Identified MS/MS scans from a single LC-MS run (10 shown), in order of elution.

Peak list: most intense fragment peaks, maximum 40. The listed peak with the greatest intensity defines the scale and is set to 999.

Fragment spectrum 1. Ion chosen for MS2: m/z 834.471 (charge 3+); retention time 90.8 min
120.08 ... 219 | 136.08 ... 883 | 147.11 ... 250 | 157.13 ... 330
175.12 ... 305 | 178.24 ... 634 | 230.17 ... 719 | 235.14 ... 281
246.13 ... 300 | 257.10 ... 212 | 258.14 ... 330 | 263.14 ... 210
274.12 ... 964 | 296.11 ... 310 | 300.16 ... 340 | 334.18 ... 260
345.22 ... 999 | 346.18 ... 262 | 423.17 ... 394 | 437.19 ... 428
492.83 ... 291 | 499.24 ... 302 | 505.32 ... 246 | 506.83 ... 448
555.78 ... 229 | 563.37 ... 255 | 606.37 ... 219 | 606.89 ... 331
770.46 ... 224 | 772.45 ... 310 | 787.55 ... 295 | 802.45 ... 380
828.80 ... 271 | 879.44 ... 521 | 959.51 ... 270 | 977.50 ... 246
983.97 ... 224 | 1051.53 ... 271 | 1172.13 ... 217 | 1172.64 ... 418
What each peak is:
175.12	y1
345.22	y3
959.51	y9
787.55	b3
506.83	b6++
563.37	b7++
606.89	b8++
828.80	parent-NH3+++
300.16	int(TPT)
230.17	cleaved tag
Best candidate: (tmt)-SLK(tmt)PGALSNSESTPTIDGLR (very likely, 90%)
Measured neutral mass: 2500.391 Da
Residues the ladder does not order: S1-K3, P4-A6, N9-E11, S12-D17, G18-L19

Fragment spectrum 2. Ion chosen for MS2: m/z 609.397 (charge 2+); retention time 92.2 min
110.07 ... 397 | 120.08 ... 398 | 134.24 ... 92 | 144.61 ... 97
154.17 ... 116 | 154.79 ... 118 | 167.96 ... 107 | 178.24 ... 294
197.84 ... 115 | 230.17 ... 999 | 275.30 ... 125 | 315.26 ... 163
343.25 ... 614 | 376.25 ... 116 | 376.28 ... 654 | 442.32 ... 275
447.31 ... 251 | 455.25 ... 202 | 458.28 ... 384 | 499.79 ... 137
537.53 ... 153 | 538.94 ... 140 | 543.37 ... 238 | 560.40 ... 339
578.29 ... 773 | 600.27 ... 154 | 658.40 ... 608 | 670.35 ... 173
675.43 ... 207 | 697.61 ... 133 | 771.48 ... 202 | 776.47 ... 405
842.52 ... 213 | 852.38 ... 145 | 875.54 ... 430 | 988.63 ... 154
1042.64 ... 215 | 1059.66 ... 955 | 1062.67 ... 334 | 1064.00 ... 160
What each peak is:
376.28	y1
447.31	y2
560.40	y3
675.43	y4
776.47	y5
875.54	y6
343.25	b1
442.32	b2
543.37	b3
658.40	b4
771.48	b5
842.52	b6
315.26	a1
230.17	cleaved tag
Best candidate: (tmt)-LVTDLAK(tmt) (near certain, 99%)
Measured neutral mass: 1216.779 Da
Residues the ladder does not order: none

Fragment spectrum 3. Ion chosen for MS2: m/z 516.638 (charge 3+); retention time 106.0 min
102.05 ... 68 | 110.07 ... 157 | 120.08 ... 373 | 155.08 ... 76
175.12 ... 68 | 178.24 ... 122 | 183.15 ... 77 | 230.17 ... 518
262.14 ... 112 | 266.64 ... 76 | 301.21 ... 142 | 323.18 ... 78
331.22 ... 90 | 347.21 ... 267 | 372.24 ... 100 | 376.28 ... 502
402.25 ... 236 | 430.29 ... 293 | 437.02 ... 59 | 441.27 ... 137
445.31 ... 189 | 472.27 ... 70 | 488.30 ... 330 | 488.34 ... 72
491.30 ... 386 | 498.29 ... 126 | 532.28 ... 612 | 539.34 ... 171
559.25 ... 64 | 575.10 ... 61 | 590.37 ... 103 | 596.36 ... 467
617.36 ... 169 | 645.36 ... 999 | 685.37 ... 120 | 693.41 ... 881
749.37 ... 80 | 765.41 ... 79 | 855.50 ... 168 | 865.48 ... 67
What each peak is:
376.28	y1
539.34	y2
596.36	y3
693.41	y4
347.21	y4++
301.21	b1
372.24	b2
532.28	b3
645.36	b4
855.50	b6
617.36	a4
155.08	int(PG)
230.17	cleaved tag
Best candidate: (tmt)-AAC(cam)LPLPGYK(tmt) (near certain, 99%)
Measured neutral mass: 1546.892 Da
Residues the ladder does not order: P5-L6

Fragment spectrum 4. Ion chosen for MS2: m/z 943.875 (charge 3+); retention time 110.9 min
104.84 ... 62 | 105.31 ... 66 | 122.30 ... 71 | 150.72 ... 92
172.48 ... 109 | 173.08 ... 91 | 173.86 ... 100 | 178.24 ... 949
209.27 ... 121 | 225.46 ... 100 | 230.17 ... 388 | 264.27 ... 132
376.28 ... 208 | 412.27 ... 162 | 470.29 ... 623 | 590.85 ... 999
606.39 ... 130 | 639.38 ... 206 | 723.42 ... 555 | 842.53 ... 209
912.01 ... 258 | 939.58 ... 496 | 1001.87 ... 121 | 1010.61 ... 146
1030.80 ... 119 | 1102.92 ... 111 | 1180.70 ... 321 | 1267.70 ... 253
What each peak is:
376.28	y1
842.53	y5
939.58	y6
470.29	y6++
1010.61	y7
1267.70	y9
1180.70	b6
590.85	b6++
639.38	b7++
723.42	b9-H2O++
230.17	cleaved tag
Best candidate: (tmt)-K(tmt)TYITDPVSVPC(cam)APPLQQK(tmt) (very likely, 90%)
Measured neutral mass: 2828.603 Da
Residues the ladder does not order: K1-D6, V8-V10, P11-C12, P15-Q18

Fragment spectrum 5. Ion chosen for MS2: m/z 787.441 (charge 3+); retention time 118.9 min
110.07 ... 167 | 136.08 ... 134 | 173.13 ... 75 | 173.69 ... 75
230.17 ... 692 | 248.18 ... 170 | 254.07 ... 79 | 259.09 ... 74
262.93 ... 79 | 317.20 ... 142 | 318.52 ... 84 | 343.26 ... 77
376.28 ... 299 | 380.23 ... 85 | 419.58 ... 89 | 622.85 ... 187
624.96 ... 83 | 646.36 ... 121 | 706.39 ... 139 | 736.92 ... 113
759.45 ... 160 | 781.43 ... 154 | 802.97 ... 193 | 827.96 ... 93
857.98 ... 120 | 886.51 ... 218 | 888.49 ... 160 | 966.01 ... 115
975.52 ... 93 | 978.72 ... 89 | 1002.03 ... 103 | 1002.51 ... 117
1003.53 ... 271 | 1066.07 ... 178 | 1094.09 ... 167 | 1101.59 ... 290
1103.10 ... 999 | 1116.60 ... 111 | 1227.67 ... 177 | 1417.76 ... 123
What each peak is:
376.28	y1
706.39	y4
1003.53	y7
1116.60	y8
736.92	y11++
857.98	y13++
966.01	y15++
317.20	b1
646.36	b4
759.45	b5
888.49	b6
975.52	b7
622.85	b9++
827.96	b13++
1227.67	b9-NH3
781.43	parent-H2O+++
230.17	cleaved tag
Best candidate: (tmt)-SLSELESLRLPAESNEK(tmt) (near certain, 99%)
Measured neutral mass: 2359.301 Da
Residues the ladder does not order: S3-E4, L8-R9, P11-E13, S14-E16

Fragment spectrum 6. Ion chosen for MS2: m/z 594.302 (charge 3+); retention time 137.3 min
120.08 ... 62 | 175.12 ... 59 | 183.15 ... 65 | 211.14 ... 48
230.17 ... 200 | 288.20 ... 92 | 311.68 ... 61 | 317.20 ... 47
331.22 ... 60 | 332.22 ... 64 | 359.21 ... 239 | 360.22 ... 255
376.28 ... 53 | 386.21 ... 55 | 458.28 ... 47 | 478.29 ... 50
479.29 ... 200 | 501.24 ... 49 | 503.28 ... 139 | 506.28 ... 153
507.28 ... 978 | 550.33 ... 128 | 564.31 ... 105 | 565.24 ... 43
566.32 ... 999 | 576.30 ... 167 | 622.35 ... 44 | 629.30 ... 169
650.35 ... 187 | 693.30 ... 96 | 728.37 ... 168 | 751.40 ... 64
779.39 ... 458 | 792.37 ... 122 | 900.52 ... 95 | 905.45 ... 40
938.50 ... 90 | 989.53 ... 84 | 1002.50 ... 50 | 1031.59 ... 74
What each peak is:
175.12	y1
565.24	y4
693.30	y5
792.37	y6
905.45	y7
1002.50	y8
317.20	b1
503.28	b2
650.35	b3
779.39	b4
989.53	b6
386.21	y3-CH4SO
501.24	y4-CH4SO
629.30	y5-CH4SO
728.37	y6-CH4SO
938.50	y8-CH4SO
622.35	a3
751.40	a4
120.08	imm F
230.17	cleaved tag
Best candidate: (tmt)-SWFEPLVQDM(ox)QR (near certain, 99%)
Measured neutral mass: 1779.884 Da
Residues the ladder does not order: D9-Q11

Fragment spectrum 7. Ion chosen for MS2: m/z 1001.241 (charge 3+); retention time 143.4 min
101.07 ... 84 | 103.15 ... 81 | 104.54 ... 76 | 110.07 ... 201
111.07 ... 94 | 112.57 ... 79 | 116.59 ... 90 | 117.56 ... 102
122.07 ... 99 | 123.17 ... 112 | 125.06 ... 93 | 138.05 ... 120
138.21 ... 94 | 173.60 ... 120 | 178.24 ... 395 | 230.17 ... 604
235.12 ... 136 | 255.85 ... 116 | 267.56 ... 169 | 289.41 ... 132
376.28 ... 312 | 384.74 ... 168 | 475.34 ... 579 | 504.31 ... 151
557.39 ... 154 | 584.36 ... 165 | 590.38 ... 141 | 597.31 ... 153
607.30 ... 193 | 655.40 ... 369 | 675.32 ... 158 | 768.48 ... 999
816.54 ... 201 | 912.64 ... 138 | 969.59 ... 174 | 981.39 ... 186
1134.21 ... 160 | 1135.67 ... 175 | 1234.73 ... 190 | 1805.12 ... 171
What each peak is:
376.28	y1
475.34	y2
590.38	y3
816.54	y5
584.36	b4
655.40	b5
768.48	b6
1135.67	b10
1234.73	b11
101.07	imm Q
110.07	imm H
230.17	cleaved tag
Best candidate: (tmt)-APSVALPAAQVPTEPGHFSVLLDVK(tmt) (very likely, 90%)
Measured neutral mass: 3000.701 Da
Residues the ladder does not order: A1-V4, P7-Q10, P12-V20

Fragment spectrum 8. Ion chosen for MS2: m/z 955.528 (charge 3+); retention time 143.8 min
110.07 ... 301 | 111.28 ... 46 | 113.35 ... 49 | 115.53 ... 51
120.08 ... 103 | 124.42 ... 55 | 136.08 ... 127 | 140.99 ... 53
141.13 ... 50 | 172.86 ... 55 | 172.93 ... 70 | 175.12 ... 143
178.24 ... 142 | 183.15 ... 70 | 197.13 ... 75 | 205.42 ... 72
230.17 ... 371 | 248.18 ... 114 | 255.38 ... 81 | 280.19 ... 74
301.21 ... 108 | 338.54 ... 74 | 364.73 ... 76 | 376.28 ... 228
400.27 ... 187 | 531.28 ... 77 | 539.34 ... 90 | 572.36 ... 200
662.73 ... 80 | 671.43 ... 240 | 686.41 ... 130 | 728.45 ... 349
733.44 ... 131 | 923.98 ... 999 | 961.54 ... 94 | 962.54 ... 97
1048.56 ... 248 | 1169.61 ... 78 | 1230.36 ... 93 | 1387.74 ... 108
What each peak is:
376.28	y1
539.34	y2
686.41	y3
961.54	y5
1048.56	y6
301.21	b1
400.27	b2
572.36	b4
671.43	b5
728.45	b6
110.07	imm H
120.08	imm F
136.08	imm Y
230.17	cleaved tag
962.54	y5 iso1
Best candidate: (tmt)-AVATVGPISVAIDAGHQSFQFYK(tmt) (very likely, 90%)
Measured neutral mass: 2863.562 Da
Residues the ladder does not order: A3-T4, P7-Q17, F19-Q20

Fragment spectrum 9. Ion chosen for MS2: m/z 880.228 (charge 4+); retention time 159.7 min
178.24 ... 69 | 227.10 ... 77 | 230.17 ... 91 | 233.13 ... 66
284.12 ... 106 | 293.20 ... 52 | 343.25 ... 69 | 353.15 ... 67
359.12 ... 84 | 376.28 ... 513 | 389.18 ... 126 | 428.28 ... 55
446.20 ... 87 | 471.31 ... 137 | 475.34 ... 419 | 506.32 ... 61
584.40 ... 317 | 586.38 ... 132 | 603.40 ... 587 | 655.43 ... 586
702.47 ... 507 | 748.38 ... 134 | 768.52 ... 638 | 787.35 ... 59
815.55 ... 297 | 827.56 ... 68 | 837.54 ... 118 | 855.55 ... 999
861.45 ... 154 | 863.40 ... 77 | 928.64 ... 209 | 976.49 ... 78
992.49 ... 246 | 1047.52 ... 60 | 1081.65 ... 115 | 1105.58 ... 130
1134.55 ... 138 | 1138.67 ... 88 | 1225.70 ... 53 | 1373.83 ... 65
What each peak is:
376.28	y1
475.34	y2
603.40	y3
702.47	y4
815.55	y5
928.64	y6
1373.83	y10
343.25	b1
471.31	b3
584.40	b4
655.43	b5
768.52	b6
855.55	b7
1081.65	b9
1138.67	b10
1225.70	b11
586.38	y3-NH3
837.54	b7-H2O
827.56	a7
227.10	int(PE)
284.12	int(PEG)
359.12	int(DQD)
389.18	int(PYQ)
446.20	int(GPYQ)
230.17	cleaved tag
Best candidate: (tmt)-LGALALSPEGSTSLDQDMEGPYQLLVQVK(tmt) (near certain, 99%)
Measured neutral mass: 3516.883 Da
Residues the ladder does not order: G2-A3, P8-E9, T12-E19, G20-Q23
Likely also present: (tmt)-IYPEEMIQTGISAIDGMNSIAR [z=3] - b2 506.32, y7 748.38, b5 861.45, y8 863.40, y9 976.49, b6 992.49, y10 1047.52, b7 1105.58, y11 1134.55

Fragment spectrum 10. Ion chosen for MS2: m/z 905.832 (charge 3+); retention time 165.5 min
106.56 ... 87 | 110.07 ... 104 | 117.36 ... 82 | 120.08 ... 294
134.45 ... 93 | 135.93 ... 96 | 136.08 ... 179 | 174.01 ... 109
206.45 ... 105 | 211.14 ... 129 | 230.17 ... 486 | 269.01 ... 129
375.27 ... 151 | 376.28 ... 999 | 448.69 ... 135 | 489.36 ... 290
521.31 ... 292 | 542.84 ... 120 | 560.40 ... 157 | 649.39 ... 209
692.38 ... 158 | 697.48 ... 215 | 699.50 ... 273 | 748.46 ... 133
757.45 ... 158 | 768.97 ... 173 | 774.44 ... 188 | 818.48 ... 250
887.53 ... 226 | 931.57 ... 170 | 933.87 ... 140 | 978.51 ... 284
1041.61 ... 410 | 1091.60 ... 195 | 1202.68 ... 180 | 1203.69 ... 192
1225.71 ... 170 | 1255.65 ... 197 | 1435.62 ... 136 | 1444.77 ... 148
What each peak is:
376.28	y1
489.36	y2
560.40	y3
818.48	y5
978.51	y6
1091.60	y7
757.45	b4
1225.71	b9
230.17	cleaved tag
Best candidate: (tmt)-LEWVLGNIAAAQELC(cam)EEALK(tmt) (very likely, 90%)
Measured neutral mass: 2714.474 Da
Residues the ladder does not order: L1-V4, L5-A9, A10-E13

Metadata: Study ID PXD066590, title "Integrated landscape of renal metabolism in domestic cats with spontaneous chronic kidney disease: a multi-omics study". Sample origin: Felis catus. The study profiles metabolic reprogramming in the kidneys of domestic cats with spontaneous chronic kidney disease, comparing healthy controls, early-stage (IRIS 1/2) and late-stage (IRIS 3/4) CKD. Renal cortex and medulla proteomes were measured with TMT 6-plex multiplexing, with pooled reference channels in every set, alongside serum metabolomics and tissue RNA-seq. Sample conditions: material: kidney medulla. Proteins were proteolysed with trypsin. Instrument for these spectra: Orbitrap Fusion Lumos.